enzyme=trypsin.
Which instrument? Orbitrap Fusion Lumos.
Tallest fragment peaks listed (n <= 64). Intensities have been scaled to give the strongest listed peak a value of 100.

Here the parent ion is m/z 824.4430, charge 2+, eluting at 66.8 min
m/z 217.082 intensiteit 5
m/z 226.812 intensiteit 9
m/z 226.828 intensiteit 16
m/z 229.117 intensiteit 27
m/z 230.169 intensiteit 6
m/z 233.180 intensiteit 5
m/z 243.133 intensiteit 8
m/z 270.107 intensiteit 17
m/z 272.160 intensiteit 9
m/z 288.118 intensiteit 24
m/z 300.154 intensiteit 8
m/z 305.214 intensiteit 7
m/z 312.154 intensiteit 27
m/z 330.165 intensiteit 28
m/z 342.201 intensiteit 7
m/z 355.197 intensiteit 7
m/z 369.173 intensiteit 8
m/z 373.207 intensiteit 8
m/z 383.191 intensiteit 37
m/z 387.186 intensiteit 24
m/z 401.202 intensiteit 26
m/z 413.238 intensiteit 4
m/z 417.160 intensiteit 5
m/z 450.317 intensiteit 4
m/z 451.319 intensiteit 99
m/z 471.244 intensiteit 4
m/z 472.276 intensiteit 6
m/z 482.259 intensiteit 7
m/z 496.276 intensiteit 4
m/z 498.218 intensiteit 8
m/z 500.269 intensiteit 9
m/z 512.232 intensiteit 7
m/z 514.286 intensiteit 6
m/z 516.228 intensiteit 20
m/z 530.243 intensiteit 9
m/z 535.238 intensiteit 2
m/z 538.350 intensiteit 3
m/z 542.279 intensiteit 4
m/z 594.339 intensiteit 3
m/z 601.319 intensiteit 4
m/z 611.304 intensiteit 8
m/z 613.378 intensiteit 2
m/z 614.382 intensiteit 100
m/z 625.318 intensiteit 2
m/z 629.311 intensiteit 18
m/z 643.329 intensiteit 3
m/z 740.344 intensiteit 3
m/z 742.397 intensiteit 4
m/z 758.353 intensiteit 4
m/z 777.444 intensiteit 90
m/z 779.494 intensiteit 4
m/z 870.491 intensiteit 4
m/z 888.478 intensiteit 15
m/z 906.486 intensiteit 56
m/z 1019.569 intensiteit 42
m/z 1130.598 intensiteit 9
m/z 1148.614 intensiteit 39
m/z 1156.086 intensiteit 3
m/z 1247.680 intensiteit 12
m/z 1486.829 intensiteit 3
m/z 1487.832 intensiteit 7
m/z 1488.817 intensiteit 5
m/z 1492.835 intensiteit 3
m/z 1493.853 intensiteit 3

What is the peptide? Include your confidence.
IDTAVELEYYK(+304.21) [99%]

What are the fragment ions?
217.082 → internal-DT
229.117 → b2
243.133 → internal-EL
270.107 → internal-DTA-H2O
272.160 → internal-TAV
288.118 → internal-DTA
300.154 → internal-AVE
305.214 → whole tag
312.154 → b3-H2O
330.165 → b3
342.201 → internal-VEL
373.207 → a4
383.191 → b4-H2O
387.186 → internal-DTAV
401.202 → b4
413.238 → internal-AVEL
451.319 → y1
471.244 → internal-VELE
472.276 → a5
482.259 → b5-H2O
500.269 → b5
535.238 → internal-ELEY
601.319 → a6
611.304 → b6-H2O
614.382 → y2
629.311 → b6
742.397 → b7
777.444 → y3
888.478 → y4-H2O
906.486 → y4
1019.569 → y5
1130.598 → y6-H2O
1148.614 → y6
1247.680 → y7

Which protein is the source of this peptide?
Aconitate hydratase (acnA, Q6MIH9), residues 871 to 881.

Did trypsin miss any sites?
It has none.

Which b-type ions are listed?
b2, b3, b4, b5, b6 and b7.